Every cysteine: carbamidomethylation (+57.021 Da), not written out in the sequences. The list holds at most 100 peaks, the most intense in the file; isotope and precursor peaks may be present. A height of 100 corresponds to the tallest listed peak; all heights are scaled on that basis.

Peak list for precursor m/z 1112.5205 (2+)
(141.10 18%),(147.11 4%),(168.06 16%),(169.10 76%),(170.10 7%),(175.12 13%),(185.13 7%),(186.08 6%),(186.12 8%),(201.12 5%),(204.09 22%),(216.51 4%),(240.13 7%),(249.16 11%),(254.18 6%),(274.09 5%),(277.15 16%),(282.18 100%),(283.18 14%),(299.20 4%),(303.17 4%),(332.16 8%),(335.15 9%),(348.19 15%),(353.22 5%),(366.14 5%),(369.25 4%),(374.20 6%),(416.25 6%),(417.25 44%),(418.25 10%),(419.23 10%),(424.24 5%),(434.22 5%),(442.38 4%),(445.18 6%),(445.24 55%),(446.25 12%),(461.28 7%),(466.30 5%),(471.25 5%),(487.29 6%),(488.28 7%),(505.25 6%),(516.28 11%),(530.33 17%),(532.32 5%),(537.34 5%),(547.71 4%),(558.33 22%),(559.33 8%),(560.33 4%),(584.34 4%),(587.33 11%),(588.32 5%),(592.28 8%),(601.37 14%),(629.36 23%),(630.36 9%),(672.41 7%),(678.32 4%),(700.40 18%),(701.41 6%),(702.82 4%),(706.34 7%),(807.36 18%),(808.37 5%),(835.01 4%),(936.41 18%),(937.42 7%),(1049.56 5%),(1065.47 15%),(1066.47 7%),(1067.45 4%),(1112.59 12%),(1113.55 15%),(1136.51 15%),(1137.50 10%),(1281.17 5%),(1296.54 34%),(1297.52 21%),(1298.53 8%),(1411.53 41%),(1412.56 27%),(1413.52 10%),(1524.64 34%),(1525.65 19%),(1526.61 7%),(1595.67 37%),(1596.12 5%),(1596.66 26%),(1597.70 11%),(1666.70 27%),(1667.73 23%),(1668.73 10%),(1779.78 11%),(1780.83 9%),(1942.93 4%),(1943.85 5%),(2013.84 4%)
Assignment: PALYLAALDCAEETNSAVCR
Estimated confidence: 0.99
Precursor mass error: -1.6 ppm | Protein: Sulfhydryl oxidase 1 (QSOX1, O00391) | Location: 92-111 | Neutral mass: 2223.026 Da
Ions assigned: y1 at 175.12, y2 at 335.15, y3 at 434.22, y4 at 505.25, y5 at 592.28, y6 at 706.34, y7 at 807.36, y8 at 936.41, y9 at 1065.47, y10 at 1136.51, y11 at 1296.54, y12 at 1411.53, y13 at 1524.64, y14 at 1595.67, y15 at 1666.70, y16 at 1779.78, b2 at 169.10, b3 at 282.18, b4 at 445.24, b5 at 558.33, b6 at 629.36, b7 at 700.40, a2 at 141.10, a3 at 254.18, a4 at 417.25, a5 at 530.33, a6 at 601.37, internal AL at 185.13, internal LY-CO at 249.16, internal LY at 277.15, internal ALY at 348.19, internal LAAL at 369.25, b2 M+1 at 170.10, b3 M+1 at 283.18, b6 M+1 at 630.36, b7 M+1 at 701.41, y7 M+1 at 808.37, y9 M+1 at 1066.47, y13 M+1 at 1525.65, y14 M+1 at 1596.66

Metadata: The sample comes from Homo sapiens. Conditions of this sample: material: seminal plasma; clinical group: healthy normozoospermic fertile. enzyme=trypsin. The experiment used Q Exactive HF as its mass spectrometer.